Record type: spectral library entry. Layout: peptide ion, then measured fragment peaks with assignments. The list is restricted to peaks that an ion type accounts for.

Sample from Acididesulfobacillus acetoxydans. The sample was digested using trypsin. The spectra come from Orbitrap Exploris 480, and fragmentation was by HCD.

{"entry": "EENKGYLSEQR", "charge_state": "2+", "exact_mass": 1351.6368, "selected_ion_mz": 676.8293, "mass_to_charge": [175.120,243.146,259.093,303.180,490.762,519.255,547.783,632.337,667.823,795.401,852.424], "i": [16,14,10,23,19,18,18,22,79,21,100], "label": ["y1","int. NK","b2","y2","y8^2","y4","y9^2","y5","prec-18^2","y6","y7"]}
Certainty: confident, 99%

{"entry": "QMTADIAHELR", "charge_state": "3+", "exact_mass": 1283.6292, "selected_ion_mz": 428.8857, "mass_to_charge": [101.071,102.056,110.072,175.120,260.111,277.658,288.206,313.181,369.718,417.250,422.884,427.230,462.753,513.280,529.210,554.307,625.345,642.298,713.333,738.425,853.456,924.506], "i": [17,65,46,100,18,52,33,39,29,24,58,48,40,52,40,67,74,15,13,32,25,14], "label": ["a1","E immonium","H immonium","y1","b2","y4^2","y2","y5^2","y6^2","y3","prec-18^3","y7^2","y8^2","y9^2","b5-18","y4","y5","b6-18","b7-18","y6","y7","y8"]}
Certainty: confident, 99%

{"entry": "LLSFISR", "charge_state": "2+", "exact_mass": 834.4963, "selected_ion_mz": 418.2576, "mass_to_charge": [120.082,175.120,199.182,201.124,207.114,227.177,235.109,245.126,262.153,314.209,348.194,352.710,358.211,375.237,522.306,591.328,609.338,704.413,722.423], "i": [2,5,40,2,3,11,4,3,3,1,1,2,2,9,10,4,100,4,18], "label": ["F immonium","y1","a2","int. LS","int. SF-28","b2","int. SF","y2-17","y2","b3","int. LSF","y6-18^2","y3-17","y3","y4","y5-18","y5","y6-18","y6"]}
Certainty: confident, 99%

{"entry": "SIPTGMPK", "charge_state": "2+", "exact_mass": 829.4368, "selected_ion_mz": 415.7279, "mass_to_charge": [129.103,130.087,147.114,171.113,173.129,199.109,201.125,226.156,238.118,244.167,256.130,306.661,315.669,375.208,387.172,432.229,484.225,533.277,612.318,630.331], "i": [5,1,4,5,100,4,14,7,3,33,10,2,61,1,14,11,3,26,3,58], "label": ["y1-18","y1-17","y1","int. PT-28","a2","int. PT","b2","y2-18","int. PTG-18","y2","int. PTG","y6-18^2","y6^2","y3","int. PTGM","y4","int. PTGMP","y5","y6-18","y6"]}
Certainty: confident, 99%

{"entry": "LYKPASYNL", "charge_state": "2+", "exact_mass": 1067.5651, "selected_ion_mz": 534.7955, "mass_to_charge": [132.103,136.076,141.103,169.099,223.108,228.136,229.120,238.121,246.147,249.161,251.104,256.130,277.156,278.115,292.167,297.194,384.225,389.222,391.201,405.250,419.194,469.737,573.343,642.366,646.320,647.308,660.376,664.332,775.411,792.428,805.432,823.440,920.457,938.470,955.491], "i": [30,100,5,8,6,4,22,4,20,61,4,12,15,7,8,3,6,3,6,5,13,5,8,6,4,12,14,26,19,51,7,25,5,48,19], "label": ["y1","Y immonium","int. PA-28","int. PA","int. SY-28","y2-18","y2-17","int. PAS-18","y2","a2","int. SY","int. PAS","b2","int. YN","int. YK","int. KPA","int. KPAS","int. YKP","y3-18","b3","int. PASY","y8-17^2","b5","b6-18","y6-18","y6-17","b6","y6","y7-17","y7","b7-18","b7","b8-17","y8-17","y8"]}
Certainty: confident, 99%